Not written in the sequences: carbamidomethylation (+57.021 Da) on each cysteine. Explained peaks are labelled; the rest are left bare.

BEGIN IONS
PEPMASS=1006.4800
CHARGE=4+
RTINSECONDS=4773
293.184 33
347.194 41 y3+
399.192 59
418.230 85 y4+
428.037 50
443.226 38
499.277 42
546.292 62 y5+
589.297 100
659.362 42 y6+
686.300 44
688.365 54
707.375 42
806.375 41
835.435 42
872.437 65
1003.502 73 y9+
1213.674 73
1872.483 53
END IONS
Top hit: GM[Oxidation]ANEGVFLPPSQFEGLFLSTAHTDEDIENTIQAAEK
Posterior probability: 60%
Other candidates: none found

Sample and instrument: Conditions of this sample: organism: Bacillus sp. The proteins underwent trypsin digestion.